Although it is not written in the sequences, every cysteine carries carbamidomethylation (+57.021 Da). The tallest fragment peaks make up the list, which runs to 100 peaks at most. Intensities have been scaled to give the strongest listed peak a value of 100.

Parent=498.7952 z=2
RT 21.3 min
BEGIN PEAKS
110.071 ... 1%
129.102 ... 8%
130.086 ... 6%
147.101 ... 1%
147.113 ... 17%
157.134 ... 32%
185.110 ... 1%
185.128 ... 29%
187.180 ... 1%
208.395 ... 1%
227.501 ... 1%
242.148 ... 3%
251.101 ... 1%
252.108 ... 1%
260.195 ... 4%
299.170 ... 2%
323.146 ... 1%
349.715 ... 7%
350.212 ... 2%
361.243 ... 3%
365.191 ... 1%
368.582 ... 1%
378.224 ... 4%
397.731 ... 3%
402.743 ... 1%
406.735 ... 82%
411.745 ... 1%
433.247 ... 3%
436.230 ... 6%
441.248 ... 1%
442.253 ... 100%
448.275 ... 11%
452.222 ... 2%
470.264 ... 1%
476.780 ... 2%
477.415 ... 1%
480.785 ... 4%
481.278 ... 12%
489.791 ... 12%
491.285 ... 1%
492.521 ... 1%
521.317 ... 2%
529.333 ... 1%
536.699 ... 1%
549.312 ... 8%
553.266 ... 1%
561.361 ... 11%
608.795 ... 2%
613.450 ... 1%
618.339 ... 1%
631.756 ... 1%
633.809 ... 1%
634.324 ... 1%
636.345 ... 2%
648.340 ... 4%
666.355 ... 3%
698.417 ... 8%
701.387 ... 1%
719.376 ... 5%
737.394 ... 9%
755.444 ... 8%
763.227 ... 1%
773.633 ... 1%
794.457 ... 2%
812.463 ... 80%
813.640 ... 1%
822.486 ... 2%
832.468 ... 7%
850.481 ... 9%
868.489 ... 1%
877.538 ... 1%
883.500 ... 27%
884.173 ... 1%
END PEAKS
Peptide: LAGGHLSTLK
Estimated confidence: 99%
Competing matches: nothing close
Formula: C44H77N13O13
Precursor error: -0.5 ppm
Explained intensity: 89%
Order taken from the database: none
What each peak is:
- 110.071: H immonium
- 129.102: y1-H2O
- 130.086: y1-NH3
- 147.113: y1
- 157.134: a2
- 185.128: b2
- 242.148: b3
- 252.108: int GGH
- 260.195: y2
- 299.170: b4
- 323.146: int AGGH
- 349.715: y6²⁺
- 361.243: y3
- 365.191: int GGHL
- 378.224: y7²⁺
- 397.731: y8-H2O²⁺
- 406.735: y8²⁺
- 433.247: y9-H2O²⁺
- 436.230: b5
- 442.253: y9²⁺
- 448.275: y4
- 489.791: precursor-H2O²⁺
- 521.317: a6
- 549.312: b6
- 561.361: y5
- 618.339: b7-H2O
- 636.345: b7
- 698.417: y6
- 719.376: b8-H2O
- 737.394: b8
- 755.444: y7
- 794.457: y8-H2O
- 812.463: y8
- 822.486: a9
- 832.468: b9-H2O
- 850.481: b9
- 883.500: y9

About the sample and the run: Sample conditions: run type: standard. Fragment ions were generated by HCD. Source: synthetic peptides.